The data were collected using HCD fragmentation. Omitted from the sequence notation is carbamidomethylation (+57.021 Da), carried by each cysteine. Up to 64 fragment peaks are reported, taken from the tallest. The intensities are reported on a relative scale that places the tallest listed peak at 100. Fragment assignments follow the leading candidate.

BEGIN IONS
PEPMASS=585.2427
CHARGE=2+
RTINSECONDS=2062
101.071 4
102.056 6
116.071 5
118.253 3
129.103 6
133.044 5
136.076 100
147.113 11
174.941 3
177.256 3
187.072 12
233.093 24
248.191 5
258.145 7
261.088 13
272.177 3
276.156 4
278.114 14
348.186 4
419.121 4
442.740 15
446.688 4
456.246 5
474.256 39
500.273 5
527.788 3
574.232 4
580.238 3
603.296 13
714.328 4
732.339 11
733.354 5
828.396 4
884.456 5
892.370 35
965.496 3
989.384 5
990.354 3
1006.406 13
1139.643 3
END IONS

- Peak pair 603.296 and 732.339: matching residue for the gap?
  The gap is 129.043, which matches glutamate (E), residue mass 129.043.

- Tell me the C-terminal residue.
  Lysine [K].

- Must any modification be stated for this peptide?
  No modification to report.

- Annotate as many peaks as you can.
  147.113 is y1; 276.156 is y2; 474.256 is y4; 603.296 is y5; 732.339 is y6; 892.370 is y7; 446.688 is y7^2; 1006.406 is y8; 278.114 is b2; 129.103 is y1-H2O; 258.145 is y2-H2O; 456.246 is y4-H2O; 714.328 is y6-H2O; 989.384 is y8-NH3; 261.088 is b2-NH3; 419.121 is int(CEE); 102.056 is imm. E; 133.044 is imm. C(cam); 136.076 is imm. Y

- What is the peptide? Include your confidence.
  YNCEEPTEK [0.99]

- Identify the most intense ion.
  At m/z 136.076: imm. Y, corresponding to the immonium ion of tyrosine.